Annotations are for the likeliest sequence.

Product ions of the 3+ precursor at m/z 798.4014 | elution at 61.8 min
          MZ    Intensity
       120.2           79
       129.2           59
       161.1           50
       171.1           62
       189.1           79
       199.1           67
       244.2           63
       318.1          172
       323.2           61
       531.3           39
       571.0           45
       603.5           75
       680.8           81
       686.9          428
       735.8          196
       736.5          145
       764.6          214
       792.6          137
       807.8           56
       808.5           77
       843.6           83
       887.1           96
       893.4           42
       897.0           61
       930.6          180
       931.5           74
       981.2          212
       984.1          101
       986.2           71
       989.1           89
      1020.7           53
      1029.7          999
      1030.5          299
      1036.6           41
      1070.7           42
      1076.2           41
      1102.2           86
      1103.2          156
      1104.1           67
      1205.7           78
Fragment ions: 1029.7 -> y20++ | 686.9 -> y20+++ | 764.6 -> y14++ | 981.2 -> y19++ | 735.8 -> y21+++ | 930.6 -> y18++ | 318.1 -> b3-H2O | 1103.2 -> y21++ | 792.6 -> p-H2O+++ | 887.1 -> y17++ | 843.6 -> y16++ | 680.8 -> y20-H2O+++ | 189.1 -> b2 | 120.2 -> imm(F) | 1205.7 -> y11 | 171.1 -> b2-H2O | 129.2 -> y1-H2O | 807.8 -> y15++ | 1020.7 -> y20-H2O++ | 161.1 -> a2
Proposed peptide: TSFPTSSASPPKPGDTFEVELAK
ID confidence: probable, 90%
PTMs: none | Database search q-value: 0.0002 | Species: Mus musculus | Measured neutral mass: 2392.182 Da

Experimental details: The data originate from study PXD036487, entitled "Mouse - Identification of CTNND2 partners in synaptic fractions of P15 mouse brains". In terms of species, the sample is from Mus musculus. Sample conditions: strain: Swiss; material: brain synaptic membrane fraction; time: postnatal day 15. enzyme=trypsin. The mass spectrometer used was Orbitrap Fusion, with HCD as the fragmentation method. Fragment m/z values are accurate only to about 0.5.